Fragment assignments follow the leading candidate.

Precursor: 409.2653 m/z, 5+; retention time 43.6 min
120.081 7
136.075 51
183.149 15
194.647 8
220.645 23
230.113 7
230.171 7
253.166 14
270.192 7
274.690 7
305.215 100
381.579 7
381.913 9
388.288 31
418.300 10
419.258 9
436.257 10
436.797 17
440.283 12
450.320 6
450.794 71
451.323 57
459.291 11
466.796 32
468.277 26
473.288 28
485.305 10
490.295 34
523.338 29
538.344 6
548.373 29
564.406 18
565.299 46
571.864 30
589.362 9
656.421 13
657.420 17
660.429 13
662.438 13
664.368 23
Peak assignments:
451.323: y1 +K(tmtpro)
548.373: y2 +P
274.690: y2^2
466.796: y5^2 +DLR
523.338: y6^2 +L
571.864: y7^2 +P
381.579: y7^3
468.277: b1 +(tmtpro)-Y
450.794: b2^2 +K(tmtpro)
440.283: a1
270.192: int. LR
136.075: imm Y
305.215: tag ion
381.913: y7^3 isotope
Best hit: (tmtpro)-YK(tmtpro)PLDLRPK(tmtpro) [firm]
Formula: C77[13C]21H163N17[15N]6O22 | Monoisotopic mass: 2041.2870 Da | Mass error: +1.5 ppm | Share of listed intensity explained: 54% | Source protein: Large ribosomal subunit protein uL29 (RPL35, P42766) | Taxon: Homo sapiens

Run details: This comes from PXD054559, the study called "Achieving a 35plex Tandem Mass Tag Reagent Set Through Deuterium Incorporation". The biological source of the sample is Homo sapiens. The proteins had been digested by trypsin. Peptides were fragmented with HCD.